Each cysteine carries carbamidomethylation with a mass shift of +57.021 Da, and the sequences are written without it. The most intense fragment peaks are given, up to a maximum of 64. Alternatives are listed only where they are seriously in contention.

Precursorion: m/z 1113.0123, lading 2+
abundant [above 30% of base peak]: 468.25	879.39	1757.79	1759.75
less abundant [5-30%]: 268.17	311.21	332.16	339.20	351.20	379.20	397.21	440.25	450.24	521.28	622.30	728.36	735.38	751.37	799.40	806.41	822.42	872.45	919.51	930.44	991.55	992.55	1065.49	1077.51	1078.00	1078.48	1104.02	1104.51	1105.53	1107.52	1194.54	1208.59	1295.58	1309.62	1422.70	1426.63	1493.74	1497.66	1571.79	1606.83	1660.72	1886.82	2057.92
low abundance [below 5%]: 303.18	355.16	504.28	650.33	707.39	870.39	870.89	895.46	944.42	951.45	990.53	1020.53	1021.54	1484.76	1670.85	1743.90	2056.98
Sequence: APGLEPYAMTENEATEAFQR - 0.99
Monoisotopic mass: 2224.0106 Da; Cleavages seen: 15 of 19; From protein: Polyketide synthase type I (MXAN_3619, Q1D6B7); Organism: Myxococcus xanthus; Order taken from the database: A1-L4, Q19-R20
Peak identities: 268.17 = int PGL; 303.18 = y2; 311.21 = a4; 332.16 = int PYA; 339.20 = b4; 397.21 = int PGLE; 440.25 = a5; 450.24 = y3; 468.25 = b5; 521.28 = y4; 650.33 = y5; 728.36 = b7; 751.37 = y6; 799.40 = b8; 822.42 = y7; 870.39 = y15-H2O^2; 870.89 = y15-NH3^2; 879.39 = y15^2; 930.44 = b9; 951.45 = y8; 1065.49 = y9; 1194.54 = y10; 1295.58 = y11; 1426.63 = y12; 1497.66 = y13; 1660.72 = y14; 1757.79 = y15; 1886.82 = y16

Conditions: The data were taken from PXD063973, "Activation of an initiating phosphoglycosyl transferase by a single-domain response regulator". Sample species: Myxococcus xanthus DK 1622. Experimental condition: strain: DK1622 background; material: cells. Protein digestion was performed with trypsin. Fragmentation was carried out by HCD, with Orbitrap Exploris 480 as the instrument.